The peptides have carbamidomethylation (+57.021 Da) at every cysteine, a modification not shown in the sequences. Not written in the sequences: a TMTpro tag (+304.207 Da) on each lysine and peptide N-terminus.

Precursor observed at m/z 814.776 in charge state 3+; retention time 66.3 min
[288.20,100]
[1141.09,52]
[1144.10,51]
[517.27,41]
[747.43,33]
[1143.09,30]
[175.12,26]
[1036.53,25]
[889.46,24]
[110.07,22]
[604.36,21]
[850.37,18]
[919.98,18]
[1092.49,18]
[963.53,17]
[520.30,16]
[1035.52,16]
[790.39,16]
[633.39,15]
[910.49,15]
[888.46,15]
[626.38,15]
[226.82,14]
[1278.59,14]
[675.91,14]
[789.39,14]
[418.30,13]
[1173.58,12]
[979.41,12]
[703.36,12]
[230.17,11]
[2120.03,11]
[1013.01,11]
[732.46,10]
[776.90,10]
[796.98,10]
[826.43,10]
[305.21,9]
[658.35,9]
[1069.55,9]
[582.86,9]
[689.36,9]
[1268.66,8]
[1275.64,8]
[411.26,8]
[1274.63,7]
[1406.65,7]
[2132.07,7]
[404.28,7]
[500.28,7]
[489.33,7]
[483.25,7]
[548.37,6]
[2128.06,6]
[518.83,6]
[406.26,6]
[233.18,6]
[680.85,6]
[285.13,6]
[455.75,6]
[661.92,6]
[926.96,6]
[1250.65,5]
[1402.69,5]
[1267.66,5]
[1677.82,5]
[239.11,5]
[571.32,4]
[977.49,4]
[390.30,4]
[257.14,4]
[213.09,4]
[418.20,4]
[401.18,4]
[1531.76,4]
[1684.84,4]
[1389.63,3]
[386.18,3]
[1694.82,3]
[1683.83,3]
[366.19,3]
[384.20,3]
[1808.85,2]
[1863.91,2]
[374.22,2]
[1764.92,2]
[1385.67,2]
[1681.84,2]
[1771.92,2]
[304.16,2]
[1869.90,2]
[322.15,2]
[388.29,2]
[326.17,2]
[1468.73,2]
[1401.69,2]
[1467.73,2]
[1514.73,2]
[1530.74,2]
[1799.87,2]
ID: LADKQSVLEMSDVNER (near certain)
Share of listed intensity explained: 30%
Backbone bonds with an ion: 13 of 15
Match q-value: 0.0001
Identified fragments:
mz,ion
175.12,y1
304.16,y2
305.21,cleaved tag
390.30,a1
401.18,y3-NH3
418.20,y3
418.30,b1
489.33,b2
517.27,y4
518.83,b4^2+
582.86,b5^2+
604.36,b3
626.38,b6^2+
675.91,b7^2+
732.46,b8^2+
796.98,b9^2+
850.37,y7
919.98,y13^2+
963.53,b12^2+
977.49,y14^2+
979.41,y8
1013.01,y15^2+
1092.49,y9
1278.59,y11
1389.63,y12-NH3
1406.65,y12
Probably mixed in: TNLNYQQTHFVMSAPDIR, 3+, precursor 813.75. Ions: y2 288.20, y4 500.28, b2 520.30, y5 571.32, b3 633.39, y6 658.35, b4 747.43, y7 789.39, y8 888.46, b5 910.49, y9 1035.52, b8 1267.66, y12 1401.69

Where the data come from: Peptides were generated by digestion with trypsin. What were the spectra measured on? Orbitrap Fusion Lumos.